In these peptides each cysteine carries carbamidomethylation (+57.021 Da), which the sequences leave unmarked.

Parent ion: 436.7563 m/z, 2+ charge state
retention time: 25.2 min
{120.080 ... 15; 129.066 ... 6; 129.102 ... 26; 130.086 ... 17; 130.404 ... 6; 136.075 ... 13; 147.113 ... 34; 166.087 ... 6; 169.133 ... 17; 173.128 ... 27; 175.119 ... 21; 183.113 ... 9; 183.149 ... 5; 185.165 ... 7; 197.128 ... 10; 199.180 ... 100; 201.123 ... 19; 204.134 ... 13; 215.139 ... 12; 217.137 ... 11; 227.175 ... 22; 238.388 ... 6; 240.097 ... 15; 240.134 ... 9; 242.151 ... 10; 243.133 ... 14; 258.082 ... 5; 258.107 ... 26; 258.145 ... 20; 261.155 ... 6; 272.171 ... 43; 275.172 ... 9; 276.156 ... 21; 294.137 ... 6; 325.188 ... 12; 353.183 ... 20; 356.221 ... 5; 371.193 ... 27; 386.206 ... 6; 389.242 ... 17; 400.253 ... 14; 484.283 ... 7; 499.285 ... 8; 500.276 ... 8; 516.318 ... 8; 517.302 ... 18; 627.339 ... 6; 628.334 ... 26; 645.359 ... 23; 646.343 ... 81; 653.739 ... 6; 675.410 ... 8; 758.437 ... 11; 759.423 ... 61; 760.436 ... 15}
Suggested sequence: LLEQIEK (0.25) or LLEQLEK (0.25) or ILEQLEK (0.25) or IIELEQK (0.10)
Measured neutral mass: 871.498 Da
Ions assigned (best match):
129.102 y1-H2O
130.086 y1-NH3
147.113 y1
199.180 a2
215.139 int LE-CO
227.175 b2
240.097 int EQ-H2O
242.151 int QI
243.133 int LE
258.107 int EQ
258.145 y2-H2O
276.156 y2
353.183 int LEQ-H2O
356.221 b3
371.193 int LEQ
389.242 y3
484.283 b4
499.285 y4-H2O
500.276 y4-NH3
517.302 y4
628.334 y5-H2O
646.343 y5
759.423 y6

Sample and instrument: Proteolysis was carried out with trypsin. The fragmentation method was HCD, and the measurements were made on Q Exactive HF.